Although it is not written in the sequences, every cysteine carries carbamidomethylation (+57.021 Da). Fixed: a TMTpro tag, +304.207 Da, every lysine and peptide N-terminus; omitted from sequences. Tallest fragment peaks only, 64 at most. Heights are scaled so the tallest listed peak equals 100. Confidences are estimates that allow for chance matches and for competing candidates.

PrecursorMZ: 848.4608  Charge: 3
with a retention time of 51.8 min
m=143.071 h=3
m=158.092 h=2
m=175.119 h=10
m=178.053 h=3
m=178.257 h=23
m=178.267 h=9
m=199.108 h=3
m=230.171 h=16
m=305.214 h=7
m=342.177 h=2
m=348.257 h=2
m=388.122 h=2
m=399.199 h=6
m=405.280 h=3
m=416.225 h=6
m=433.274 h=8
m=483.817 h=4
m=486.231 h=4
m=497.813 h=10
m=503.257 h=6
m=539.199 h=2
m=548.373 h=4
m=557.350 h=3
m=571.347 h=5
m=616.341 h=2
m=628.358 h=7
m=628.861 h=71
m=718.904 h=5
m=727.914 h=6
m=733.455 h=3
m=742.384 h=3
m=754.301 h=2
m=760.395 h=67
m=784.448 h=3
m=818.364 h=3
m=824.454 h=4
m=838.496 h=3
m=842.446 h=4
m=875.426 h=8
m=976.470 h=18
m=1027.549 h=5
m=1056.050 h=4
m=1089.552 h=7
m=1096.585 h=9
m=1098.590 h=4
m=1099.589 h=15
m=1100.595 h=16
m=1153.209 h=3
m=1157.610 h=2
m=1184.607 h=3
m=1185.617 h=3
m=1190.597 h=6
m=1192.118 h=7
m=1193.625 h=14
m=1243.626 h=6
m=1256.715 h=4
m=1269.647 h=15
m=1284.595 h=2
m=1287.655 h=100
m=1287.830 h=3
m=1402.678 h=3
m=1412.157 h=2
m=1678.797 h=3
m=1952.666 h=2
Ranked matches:
#1 QKEFDPTITDGSLSGPSR	very high, 99%
Modifications: only the fixed ones
Monoisotopic mass: 2542.3524 Da
Share of listed intensity explained: 67%
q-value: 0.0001
Peak assignments:
- y1, 175.119
- y4, 416.225
- y5, 503.257
- y6, 616.341
- y8, 760.395
- y9, 875.426
- y10, 976.470
- y11, 1089.552
- y12, 1190.597
- y13, 1287.655
- y14, 1402.678
- y16, 1678.797
- y17^2, 1056.050
- b1, 433.274
- b3^2, 497.813
- b4^2, 571.347
- b5, 1256.715
- b5^2, 628.861
- b7^2, 727.914
- b8^2, 784.448
- y1-17, 158.092
- y3-17, 342.177
- y4-17, 399.199
- y5-17, 486.231
- y8-18, 742.384
- y13-18, 1269.647
- b7-18^2, 718.904
- a1, 405.280
- internal PT, 199.108
- cleaved tag, 305.214

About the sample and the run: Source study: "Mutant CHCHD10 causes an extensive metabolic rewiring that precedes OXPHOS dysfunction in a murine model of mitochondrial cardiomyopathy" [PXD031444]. Material from Mus musculus was analysed. The peptides result from digestion with trypsin. Instrument: Orbitrap Fusion Lumos (fragmentation by HCD).